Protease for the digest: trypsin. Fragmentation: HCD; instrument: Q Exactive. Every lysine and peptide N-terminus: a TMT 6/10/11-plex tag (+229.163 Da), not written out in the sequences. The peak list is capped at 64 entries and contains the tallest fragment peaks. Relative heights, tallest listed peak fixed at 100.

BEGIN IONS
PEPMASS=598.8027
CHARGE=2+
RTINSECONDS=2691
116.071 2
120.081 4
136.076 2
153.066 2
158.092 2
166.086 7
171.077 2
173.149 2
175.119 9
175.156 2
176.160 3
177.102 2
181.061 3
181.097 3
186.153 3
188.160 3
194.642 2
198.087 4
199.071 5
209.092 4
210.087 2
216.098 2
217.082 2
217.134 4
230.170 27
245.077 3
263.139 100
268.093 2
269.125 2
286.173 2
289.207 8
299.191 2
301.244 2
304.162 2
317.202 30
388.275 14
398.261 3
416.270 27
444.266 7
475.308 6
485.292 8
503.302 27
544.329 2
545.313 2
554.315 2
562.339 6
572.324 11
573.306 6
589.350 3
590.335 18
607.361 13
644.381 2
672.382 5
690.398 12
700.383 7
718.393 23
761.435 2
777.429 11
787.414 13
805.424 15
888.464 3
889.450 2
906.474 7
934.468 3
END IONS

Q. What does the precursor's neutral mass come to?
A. 1195.591 Da, where the mass equals 2 times (m/z − 1.00728).

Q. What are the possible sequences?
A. SVSSQSEPF
Certainty: 0.99
Other candidates: none in contention

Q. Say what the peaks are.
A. 120.081 -> F immonium, 166.086 -> y1, 198.087 -> int(SQ-H2O), 199.071 -> int(SE-H2O), 216.098 -> int(SQ), 217.082 -> int(SE), 230.170 -> tag ion, 263.139 -> y2, 289.207 -> a1, 317.202 -> b1, 388.275 -> a2, 398.261 -> b2-H2O, 416.270 -> b2, 475.308 -> a3, 485.292 -> b3-H2O, 503.302 -> b3, 562.339 -> a4, 572.324 -> b4-H2O, 590.335 -> b4, 690.398 -> a5, 700.383 -> b5-H2O, 718.393 -> b5, 777.429 -> a6, 787.414 -> b6-H2O, 805.424 -> b6, 906.474 -> a7, 934.468 -> b7

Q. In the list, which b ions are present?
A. b1, b2, b3, b4, b5, b6 and b7.

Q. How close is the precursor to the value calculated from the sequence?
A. Computed m/z 598.8035, giving -1.3 ppm error.